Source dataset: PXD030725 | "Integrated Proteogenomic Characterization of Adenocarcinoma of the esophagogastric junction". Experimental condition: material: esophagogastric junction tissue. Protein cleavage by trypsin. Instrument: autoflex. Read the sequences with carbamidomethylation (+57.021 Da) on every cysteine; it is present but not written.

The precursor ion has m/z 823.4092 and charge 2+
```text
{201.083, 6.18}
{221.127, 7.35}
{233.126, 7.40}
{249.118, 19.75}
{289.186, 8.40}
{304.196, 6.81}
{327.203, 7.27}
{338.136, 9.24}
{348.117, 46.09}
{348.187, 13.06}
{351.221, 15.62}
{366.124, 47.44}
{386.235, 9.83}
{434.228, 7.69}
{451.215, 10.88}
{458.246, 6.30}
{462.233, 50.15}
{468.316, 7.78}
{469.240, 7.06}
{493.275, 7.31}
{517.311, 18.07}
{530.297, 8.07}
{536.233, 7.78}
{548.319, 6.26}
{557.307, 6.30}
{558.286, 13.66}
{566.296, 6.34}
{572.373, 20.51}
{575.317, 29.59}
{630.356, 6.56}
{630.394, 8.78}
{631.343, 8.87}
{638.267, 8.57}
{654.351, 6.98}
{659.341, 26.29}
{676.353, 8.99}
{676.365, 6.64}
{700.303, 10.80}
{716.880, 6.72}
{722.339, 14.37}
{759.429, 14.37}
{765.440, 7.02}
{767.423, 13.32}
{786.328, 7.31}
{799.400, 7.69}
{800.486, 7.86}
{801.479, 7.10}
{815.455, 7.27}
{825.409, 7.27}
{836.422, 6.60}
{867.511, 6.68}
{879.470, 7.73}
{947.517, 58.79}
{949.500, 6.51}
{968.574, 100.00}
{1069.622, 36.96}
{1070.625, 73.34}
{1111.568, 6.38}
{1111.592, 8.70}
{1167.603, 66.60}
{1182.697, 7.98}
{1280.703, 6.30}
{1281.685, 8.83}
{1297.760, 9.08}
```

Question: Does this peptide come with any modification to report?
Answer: No.

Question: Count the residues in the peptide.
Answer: Length: 14 residues.

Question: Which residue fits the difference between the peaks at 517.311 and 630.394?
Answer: gap=113.083; residue=leucine or isoleucine (L/I); residue mass=113.084

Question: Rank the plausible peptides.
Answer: DSYLGYSTELALWK (prob. 0.99)

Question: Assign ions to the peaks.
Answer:
m/z 517.31: y4+
m/z 630.39: y5+
m/z 947.52: y8+
m/z 1167.60: y10+
m/z 366.12: b3+
m/z 536.23: b5+
m/z 786.33: b7+
m/z 348.12: b3-H2O+
m/z 338.14: a3+

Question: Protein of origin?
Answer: Integrin alpha-D (ITGAD, Q13349), residues 401 to 414; number of other genes with the same peptide: 1.

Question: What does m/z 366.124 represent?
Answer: Ion: b3+. m/z: 366.124. Corresponds to the first 3 residues (DSY), charge 1+.

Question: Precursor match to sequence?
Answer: Theoretical m/z = 823.4090, thus error = +0.2 ppm.